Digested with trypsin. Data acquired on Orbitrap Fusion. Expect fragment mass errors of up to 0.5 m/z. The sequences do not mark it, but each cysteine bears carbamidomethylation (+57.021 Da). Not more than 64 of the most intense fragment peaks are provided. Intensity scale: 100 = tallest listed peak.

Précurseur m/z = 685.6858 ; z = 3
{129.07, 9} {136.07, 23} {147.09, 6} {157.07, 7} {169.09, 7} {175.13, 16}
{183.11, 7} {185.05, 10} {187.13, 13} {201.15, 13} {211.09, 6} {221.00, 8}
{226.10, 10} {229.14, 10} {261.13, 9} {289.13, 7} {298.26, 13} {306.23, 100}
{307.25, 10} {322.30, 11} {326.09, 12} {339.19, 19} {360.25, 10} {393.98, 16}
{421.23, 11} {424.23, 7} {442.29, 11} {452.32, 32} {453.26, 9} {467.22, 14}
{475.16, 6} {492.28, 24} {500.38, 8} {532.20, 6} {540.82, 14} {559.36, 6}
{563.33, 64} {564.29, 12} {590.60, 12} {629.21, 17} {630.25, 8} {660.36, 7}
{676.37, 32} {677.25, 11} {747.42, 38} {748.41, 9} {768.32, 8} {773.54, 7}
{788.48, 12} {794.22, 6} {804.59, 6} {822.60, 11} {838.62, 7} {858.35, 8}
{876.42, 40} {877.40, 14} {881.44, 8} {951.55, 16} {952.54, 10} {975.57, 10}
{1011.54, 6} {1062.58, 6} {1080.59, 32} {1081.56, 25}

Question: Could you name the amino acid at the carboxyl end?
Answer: R, arginine.

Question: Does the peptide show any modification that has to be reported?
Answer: No modifications to list.

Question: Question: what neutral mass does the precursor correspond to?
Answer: Computed: 2054.036 Da. Method: (m/z − 1.00728) × 3.

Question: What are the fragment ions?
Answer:
y1 +R 175.13
y2 +M 306.23
y3 +D 421.23
y4 +A 492.28
y5 +A 563.33
y6 +L 676.37
y7 +A 747.42
y8 +E 876.42
y9 +V 975.57
b3 +LPQ 339.19
b4 +I 452.32
b8 822.60
b9 +E 951.55
b10 +E 1080.59
b10²⁺ 540.82
b11²⁺ +V 590.60
y1-H2O 157.07
y2-NH3 289.13
y4-NH3 475.16
b3-NH3 322.30
b8-H2O 804.59
b10-H2O 1062.58
b15-H2O²⁺ 773.54
a2 183.11
a4 424.23
b4 isotope 453.26
y5 isotope 564.29
y6 isotope 677.25
y7 isotope 748.41
y8 isotope 877.40
b9 isotope 952.54
b10 isotope 1081.56

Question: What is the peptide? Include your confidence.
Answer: LPQIPATTEEVEALAADMR (very strong)